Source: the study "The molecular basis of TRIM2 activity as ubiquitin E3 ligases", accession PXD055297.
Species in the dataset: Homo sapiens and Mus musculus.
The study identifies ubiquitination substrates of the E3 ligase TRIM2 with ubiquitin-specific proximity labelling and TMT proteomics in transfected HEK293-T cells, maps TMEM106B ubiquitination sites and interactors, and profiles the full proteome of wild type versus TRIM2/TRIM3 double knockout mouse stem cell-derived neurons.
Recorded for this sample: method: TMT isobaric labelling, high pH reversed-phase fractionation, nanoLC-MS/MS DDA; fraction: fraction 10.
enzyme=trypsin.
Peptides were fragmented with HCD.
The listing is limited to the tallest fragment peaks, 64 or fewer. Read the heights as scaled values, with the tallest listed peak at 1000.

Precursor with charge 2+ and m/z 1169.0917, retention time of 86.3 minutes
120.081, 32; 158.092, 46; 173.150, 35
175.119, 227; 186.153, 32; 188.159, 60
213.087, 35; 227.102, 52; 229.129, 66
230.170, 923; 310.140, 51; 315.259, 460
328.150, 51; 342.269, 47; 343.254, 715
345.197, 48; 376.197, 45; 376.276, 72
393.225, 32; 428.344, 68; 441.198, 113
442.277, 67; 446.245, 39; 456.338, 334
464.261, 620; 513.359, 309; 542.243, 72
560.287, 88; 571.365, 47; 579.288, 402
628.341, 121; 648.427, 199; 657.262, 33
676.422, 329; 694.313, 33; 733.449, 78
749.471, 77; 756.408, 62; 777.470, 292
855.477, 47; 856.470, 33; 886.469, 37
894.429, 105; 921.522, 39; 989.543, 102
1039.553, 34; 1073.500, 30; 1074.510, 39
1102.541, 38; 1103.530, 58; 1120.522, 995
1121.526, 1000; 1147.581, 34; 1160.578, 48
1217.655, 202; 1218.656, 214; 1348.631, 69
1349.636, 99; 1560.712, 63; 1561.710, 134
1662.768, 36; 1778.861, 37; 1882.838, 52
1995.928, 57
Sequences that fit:
- (tmt)-IIGYTPDLDPETVDDAFAR - secure
Modifications: a TMT 6/10/11-plex tag on the N-terminus
Formula: C102[13C]4H162N23[15N]O35
Calculated mass: 2336.1739 Da
Matched intensity: 85%
Bonds covered: 13 of 18
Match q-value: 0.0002
Order taken from the database: P6-D7, L8-D9, P10-E11, T12-V13, F17-A18
Fragment matches: imm(F) 120.081 | y1-NH3 158.092 | y1 175.119 | int(PD) 213.087 | int(PE) 227.102 | y2-NH3 229.129 | intact tag 230.170 | int(PET-H2O) 310.140 | a1 315.259 | int(PET) 328.150 | b1 343.254 | y3-NH3 376.197 | y3 393.225 | a2 428.344 | int(PDLD) 441.198 | b2 456.338 | y4 464.261 | b3 513.359 | int(PETVD) 542.243 | y5 579.288 | a4 648.427 | b4 676.422 | y6 694.313 | a5 749.471 | b5 777.470 | y8 894.429 | b7 989.543 | y10 1120.522 | y10+i 1121.526 | prec-NH3^2 1160.578 | b9 1217.655 | b9+i 1218.656 | y12 1348.631 | y12+i 1349.636 | y14 1560.712
Likely also present: (tmt)-DTNPVVFFDVC(cam)ADGEPLGR (2+, m/z 1169.07): y4 442.277 | b2 446.245 | b3 560.287 | y6 628.341 | b5 756.408 | b6 855.477 | y10 1073.500